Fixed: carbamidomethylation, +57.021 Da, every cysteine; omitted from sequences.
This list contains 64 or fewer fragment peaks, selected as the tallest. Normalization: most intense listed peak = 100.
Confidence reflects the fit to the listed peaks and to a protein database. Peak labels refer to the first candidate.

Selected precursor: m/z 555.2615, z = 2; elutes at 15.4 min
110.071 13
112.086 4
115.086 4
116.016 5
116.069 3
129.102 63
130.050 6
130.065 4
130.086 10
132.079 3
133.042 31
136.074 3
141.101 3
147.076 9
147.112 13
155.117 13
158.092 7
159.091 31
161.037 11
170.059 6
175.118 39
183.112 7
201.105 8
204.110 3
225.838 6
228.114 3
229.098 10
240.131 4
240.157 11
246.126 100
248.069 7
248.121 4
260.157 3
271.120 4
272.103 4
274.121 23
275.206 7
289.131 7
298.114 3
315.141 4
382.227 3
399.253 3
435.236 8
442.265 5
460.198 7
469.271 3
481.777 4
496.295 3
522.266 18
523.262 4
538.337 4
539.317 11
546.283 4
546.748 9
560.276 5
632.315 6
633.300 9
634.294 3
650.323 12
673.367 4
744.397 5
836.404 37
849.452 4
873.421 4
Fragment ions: [(147.112, "y1+ +K"), (275.206, "y2+ +K"), (435.236, "y3+ +C"), (522.266, "y4+ +S"), (650.323, "y5+ +Q"), (836.404, "y6+ +W"), (274.121, "b2+ +CL"), (460.198, "b3+ +W"), (129.102, "y1-H2O+"), (130.086, "y1-NH3+"), (632.315, "y5-H2O+"), (633.300, "y5-NH3+"), (133.042, "a1+"), (246.126, "a2+"), (546.748, "p-NH3++"), (248.069, "internal SC"), (289.131, "internal CK"), (315.141, "internal WQ"), (159.091, "immonium W")]
First choice: CLWQSCKK (99%)
Modifications: only the fixed ones
Chemical formula: C47H76N14O13S2
Theoretical neutral mass: 1108.5158 Da
Precursor mass error: -6.6 ppm
Matched intensity: 59%
Backbone bonds with an ion: 6 of 7
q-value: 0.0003
Protein: AT-rich interactive domain-containing protein 2 (ARID2, Q68CP9)
Position in protein: 1634-1641
Organism: Homo sapiens
Measured neutral mass: 1108.508 Da
Specificity: one end was not made by the enzyme
Order not fixed by the main ion series: C1-L2

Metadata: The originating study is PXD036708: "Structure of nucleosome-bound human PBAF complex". The sample was prepared from Homo sapiens. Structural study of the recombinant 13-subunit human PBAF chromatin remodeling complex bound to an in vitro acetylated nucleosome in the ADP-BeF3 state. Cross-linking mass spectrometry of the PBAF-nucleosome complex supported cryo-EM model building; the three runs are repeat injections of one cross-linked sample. Recorded for this sample: strain: Expi293F; material: purified recombinant PBAF complex bound to acetylated nucleosome; treatment: DSS cross-linking with ADP-BeF3. Proteolysis: trypsin. Setup: Q Exactive, HCD.